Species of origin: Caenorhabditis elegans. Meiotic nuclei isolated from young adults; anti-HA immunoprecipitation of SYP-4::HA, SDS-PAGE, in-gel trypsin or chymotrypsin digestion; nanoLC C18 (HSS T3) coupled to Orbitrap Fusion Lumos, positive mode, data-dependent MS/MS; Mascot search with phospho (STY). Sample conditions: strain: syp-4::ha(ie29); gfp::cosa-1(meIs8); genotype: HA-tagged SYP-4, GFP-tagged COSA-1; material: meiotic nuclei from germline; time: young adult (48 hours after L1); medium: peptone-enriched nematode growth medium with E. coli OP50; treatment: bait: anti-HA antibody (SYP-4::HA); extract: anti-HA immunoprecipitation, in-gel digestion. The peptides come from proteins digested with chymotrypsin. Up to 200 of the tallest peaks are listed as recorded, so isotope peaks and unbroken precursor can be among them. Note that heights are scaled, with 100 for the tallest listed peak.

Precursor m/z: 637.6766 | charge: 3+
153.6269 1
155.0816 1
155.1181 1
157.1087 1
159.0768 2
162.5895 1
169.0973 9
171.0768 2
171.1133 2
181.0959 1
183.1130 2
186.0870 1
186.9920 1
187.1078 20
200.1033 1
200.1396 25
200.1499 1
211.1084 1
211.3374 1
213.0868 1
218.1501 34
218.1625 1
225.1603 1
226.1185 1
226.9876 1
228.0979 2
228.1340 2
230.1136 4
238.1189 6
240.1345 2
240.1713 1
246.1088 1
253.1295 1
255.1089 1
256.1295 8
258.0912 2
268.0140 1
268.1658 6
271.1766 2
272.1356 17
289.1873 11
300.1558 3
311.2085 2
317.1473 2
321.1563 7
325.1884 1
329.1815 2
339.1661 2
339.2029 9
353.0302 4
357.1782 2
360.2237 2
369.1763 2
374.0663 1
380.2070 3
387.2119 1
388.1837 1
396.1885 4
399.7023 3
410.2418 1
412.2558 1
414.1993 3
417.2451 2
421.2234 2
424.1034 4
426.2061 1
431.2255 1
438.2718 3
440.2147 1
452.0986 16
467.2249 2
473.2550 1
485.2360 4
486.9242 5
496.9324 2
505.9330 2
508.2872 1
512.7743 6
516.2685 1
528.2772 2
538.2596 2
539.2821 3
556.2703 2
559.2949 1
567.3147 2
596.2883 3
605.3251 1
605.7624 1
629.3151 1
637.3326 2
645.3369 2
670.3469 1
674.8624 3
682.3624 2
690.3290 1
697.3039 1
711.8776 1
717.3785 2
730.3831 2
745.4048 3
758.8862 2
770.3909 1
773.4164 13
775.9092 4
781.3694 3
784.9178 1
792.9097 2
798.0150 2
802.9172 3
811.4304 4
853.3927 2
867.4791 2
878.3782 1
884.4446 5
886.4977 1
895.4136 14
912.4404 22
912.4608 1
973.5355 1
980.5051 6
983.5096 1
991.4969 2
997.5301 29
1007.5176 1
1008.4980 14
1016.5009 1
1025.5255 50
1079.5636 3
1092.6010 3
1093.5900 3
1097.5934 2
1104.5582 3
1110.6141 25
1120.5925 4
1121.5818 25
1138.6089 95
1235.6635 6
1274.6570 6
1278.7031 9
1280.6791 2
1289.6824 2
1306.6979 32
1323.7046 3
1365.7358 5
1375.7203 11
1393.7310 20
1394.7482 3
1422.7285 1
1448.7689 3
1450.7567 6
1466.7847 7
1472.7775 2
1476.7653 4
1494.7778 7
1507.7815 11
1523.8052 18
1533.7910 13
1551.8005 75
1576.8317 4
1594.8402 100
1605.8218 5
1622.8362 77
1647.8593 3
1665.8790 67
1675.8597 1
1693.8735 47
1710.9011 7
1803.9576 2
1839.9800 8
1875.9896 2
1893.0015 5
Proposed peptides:
1) RDGRGAGQNIIPASTGAAKA | 99%
Modified residues: none
Specificity: one end was not made by the enzyme
Order taken from the database: R1-D2, G3-Q8, K19-A20
Identified fragments: 159.0768: int. AS | 169.0973: int. PA | 186.0870: int. GQ | 200.1033: int. GAA | 200.1396: y2-H2O | 218.1501: y2 | 228.0979: int. STG-H2O | 228.1340: int. NI | 230.1136: int. TGA | 238.1189: int. PAS-H2O | 246.1088: int. STG | 255.1089: b2-NH3 | 256.1295: int. PAS | 271.1766: y3-H2O | 272.1356: b2 | 289.1873: y3 | 317.1473: int. ASTG | 357.1782: int. PAST | 360.2237: y4 | 387.2119: y9 2+ | 399.7023: b8 2+ | 414.1993: int. PASTG | 417.2451: y5 | 438.2718: int. NIIP | 485.2360: int. PASTGA | 596.2883: b6-NH3 | 605.3251: y7 | 645.3369: b13-NH3 2+ | 773.4164: y9 | 781.3694: b8-NH3 | 802.9172: b17-H2O 2+ | 884.4446: a9 | 886.4977: y10 | 895.4136: b9-NH3 | 912.4404: b9 | 997.5301: a10 | 1007.5176: b10-H2O | 1008.4980: b10-NH3 | 1025.5255: b10 | 1110.6141: a11 | 1120.5925: b11-H2O | 1121.5818: b11-NH3 | 1138.6089: b11 | 1235.6635: b12 | 1278.7031: a13 | 1289.6824: b13-NH3 | 1306.6979: b13 | 1365.7358: a14 | 1375.7203: b14-H2O | 1393.7310: b14 | 1466.7847: a15 | 1476.7653: b15-H2O | 1494.7778: b15 | 1523.8052: a16 | 1533.7910: b16-H2O | 1551.8005: b16 | 1594.8402: a17 | 1605.8218: b17-NH3 | 1622.8362: b17 | 1665.8790: a18 | 1675.8597: b18-H2O | 1693.8735: b18 | 1803.9576: b19-H2O